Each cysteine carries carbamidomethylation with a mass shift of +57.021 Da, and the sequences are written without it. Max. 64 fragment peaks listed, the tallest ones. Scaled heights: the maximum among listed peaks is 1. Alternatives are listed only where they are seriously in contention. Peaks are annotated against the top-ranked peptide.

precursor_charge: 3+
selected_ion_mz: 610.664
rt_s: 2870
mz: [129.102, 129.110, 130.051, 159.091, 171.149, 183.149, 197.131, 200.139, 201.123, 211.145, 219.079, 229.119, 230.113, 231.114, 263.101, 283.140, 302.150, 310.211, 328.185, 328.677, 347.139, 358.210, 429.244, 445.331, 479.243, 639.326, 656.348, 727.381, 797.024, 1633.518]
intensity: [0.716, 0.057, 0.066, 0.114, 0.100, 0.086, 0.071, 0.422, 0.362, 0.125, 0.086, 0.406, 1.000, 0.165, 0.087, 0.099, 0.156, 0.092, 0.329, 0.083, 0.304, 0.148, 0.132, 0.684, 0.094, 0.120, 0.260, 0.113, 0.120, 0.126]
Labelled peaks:
y(2)	230.113
VVE internal	328.185
b(3)	347.139
b(6)	656.348
y(2) M+1	231.114
y(3)	358.210
y(4)	429.244
b(6)-NH3	639.326
b(7)	727.381
b(3)-CH4SO	283.140
PIV internal	310.211
b(2)	219.079
Peptide: M[+15.9949]AQPIVAFTVVEVAKPN (90%)
Calculated monoisotopic mass: 1828.9757 Da | Bond coverage: 7 of 16 | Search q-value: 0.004 | Source protein: RNA helicase aquarius (AQR, O60306) | Location: 510-526 | Cleavage: one end was not made by the enzyme

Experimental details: Organism of origin: Homo sapiens. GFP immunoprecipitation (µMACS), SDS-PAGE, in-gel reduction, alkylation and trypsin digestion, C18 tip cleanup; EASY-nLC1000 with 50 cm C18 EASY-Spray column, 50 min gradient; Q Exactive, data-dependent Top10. The sample: strain: Flp-In T-REx HEK293; material: cell lysate; genotype: stable expression of EGFP-CALCOCO1; treatment: bait: EGFP-CALCOCO1; extract: GFP immunoprecipitate. Digestion protease: trypsin. The measurements used Q Exactive as the mass spectrometer and HCD for fragmentation.